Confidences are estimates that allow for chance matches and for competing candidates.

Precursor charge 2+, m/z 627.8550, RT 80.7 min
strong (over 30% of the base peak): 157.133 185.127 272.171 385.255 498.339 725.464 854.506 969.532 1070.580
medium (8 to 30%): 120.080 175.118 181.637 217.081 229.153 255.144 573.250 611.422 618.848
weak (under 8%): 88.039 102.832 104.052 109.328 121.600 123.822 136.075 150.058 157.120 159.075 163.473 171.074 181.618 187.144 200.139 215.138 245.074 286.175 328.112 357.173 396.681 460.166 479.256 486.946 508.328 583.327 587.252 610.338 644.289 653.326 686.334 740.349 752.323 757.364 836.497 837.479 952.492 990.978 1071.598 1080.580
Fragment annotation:
175.12: y1+ +R
272.17: y2+ +P
385.26: y3+ +L
498.34: y4+ +I
611.42: y5+ +L
725.46: y6+ +N
854.51: y7+ +E
969.53: y8+ +D
1070.58: y9+ +T
185.13: b2+ +AL
286.18: b3+ +T
644.29: b6+ +DEN
757.36: b7+ +L
1080.58: b10+ +ILP
255.14: y2-NH3+
836.50: y7-H2O+
837.48: y7-NH3+
583.33: y10-H2O++
740.35: b7-NH3+
157.13: a2+
618.85: precursor-H2O++
187.14: internal-LT-CO
215.14: internal-LT
217.08: internal-TD
245.07: internal-DE
357.17: internal-ENL
460.17: internal-TDEN
88.04: imm. D
Interpretation: ALTDENLILPR - 0.99
Mods: none
Calculated monoisotopic mass: 1253.6980 Da
Precursor error: -2.0 ppm
Matched intensity: 83%
Backbone bonds with an ion: 9 of 10
Precursor neutral mass: 1253.695 Da
Residues whose order the peaks leave open: A1-L2

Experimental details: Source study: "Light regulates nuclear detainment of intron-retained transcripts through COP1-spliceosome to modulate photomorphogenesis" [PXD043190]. The sample originates from Arabidopsis thaliana. Sample conditions: genotype: DCS1 overexpression (YFP tag); treatment: immunoprecipitation bait DCS1 (YFP tag). Digestion was done with trypsin. The fragmentation method was HCD, and the measurements were made on Orbitrap Fusion.